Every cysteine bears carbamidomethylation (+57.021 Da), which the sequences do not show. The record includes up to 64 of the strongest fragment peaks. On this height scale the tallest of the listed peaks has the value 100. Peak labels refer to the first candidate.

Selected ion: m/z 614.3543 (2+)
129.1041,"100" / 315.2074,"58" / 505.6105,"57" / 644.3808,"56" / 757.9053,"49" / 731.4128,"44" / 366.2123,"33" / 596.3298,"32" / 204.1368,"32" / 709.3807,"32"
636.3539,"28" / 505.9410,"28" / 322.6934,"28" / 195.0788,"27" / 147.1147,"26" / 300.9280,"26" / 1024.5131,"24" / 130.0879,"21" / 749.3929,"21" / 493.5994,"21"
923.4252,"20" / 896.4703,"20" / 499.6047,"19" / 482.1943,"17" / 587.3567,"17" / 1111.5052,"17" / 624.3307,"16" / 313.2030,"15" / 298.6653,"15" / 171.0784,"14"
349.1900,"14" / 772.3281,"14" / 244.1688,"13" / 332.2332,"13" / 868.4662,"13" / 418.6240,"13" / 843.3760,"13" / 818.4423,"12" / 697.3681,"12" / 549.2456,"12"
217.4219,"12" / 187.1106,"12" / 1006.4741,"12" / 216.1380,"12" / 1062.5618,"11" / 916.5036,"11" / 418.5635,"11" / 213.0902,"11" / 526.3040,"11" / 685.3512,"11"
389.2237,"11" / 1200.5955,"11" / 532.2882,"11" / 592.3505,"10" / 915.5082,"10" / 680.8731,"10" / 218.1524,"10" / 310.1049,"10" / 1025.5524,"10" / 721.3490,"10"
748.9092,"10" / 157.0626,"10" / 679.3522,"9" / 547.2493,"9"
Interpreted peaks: 147.1147 is y1 +K, 204.1368 is y2 +G, 332.2332 is y3 +K, 592.3505 is y5 +PY, 818.4423 is y7 +PE, 915.5082 is y8 +P, 313.2030 is b3 +GVR, 636.3539 is b6 +PPE, 896.4703 is b8 +PY, 130.0879 is y1-NH3, 187.1106 is y2-NH3, 315.2074 is y3-NH3, 532.2882 is b10-H2O++, 129.1041 is a2, 349.1900 is internal YKG, 389.2237 is internal PYK, 916.5036 is y8 iso1
Shortlist:
* GVRPPEPYKGK (confident)
Modified residues: none
Calculated monoisotopic mass: 1226.6772 Da
Mass error: +13.7 ppm
Intensity explained: 31%
Backbone bonds with an ion: 6 of 10
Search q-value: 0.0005
Order not shown by the fragments: G1-R3, P5-E6, P7-Y8

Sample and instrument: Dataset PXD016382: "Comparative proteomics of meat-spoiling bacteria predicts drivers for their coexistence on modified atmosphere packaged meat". Conditions of this sample: material: bacterial cells; medium: meat simulation medium; time: exponential growth phase. Proteolysis: trypsin. Mass spectrometer Q Exactive HF-X, fragmentation HCD.